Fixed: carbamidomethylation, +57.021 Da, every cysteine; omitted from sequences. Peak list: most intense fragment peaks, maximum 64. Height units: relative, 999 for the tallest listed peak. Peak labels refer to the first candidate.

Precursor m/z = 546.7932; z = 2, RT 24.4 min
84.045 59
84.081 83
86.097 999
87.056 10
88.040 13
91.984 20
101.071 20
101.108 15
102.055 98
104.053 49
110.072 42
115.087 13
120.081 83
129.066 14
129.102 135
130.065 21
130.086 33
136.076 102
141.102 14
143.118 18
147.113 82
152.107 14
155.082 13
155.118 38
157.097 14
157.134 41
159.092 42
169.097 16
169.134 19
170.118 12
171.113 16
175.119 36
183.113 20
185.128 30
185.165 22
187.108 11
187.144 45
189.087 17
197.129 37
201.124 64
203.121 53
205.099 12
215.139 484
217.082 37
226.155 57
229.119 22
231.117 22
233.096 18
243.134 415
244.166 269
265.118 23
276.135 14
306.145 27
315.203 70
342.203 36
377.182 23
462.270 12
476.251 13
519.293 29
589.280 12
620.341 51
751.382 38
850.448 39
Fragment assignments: imm L/I = 86.097, a(2) = 215.139, b(2) = 243.134, y(2) = 244.166, y(1)-H2O = 129.102, imm E = 102.055, imm F = 120.081, imm K-NH3 = 84.081, y(1) = 147.113, y(3) = 315.203, EV-CO internal = 201.124, imm E-H2O = 84.045, y(2)-H2O = 226.155, VM-CO internal = 203.121, y(6) = 620.341, imm M = 104.053, y(8) = 850.448, y(7) = 751.382, b(3) = 342.203, y(1)-NH3 = 130.086, y(5) = 519.293, TGF internal = 306.145, TGFA internal = 377.182, VM internal = 231.117, EV internal = 229.119, MT internal = 233.096, AP internal = 169.097, imm K = 101.108, GFA internal = 276.135, AP-CO internal = 141.102, y(4) = 462.270, GF internal = 205.099
Peptide call: LEVMTGFAPK, 99%
Modifications: none | Formula: C50H81N11O14S | Theoretical neutral mass: 1091.5685 Da | Intensity explained: 81% | Cleavages seen: 8 of 9 | Organism: Vibrio anguillarum

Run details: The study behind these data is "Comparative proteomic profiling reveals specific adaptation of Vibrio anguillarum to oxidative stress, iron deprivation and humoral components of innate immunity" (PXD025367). Organism of origin: Vibrio anguillarum. The proteins were cleaved with trypsin. The fragmentation method was HCD, and the measurements were made on Q Exactive.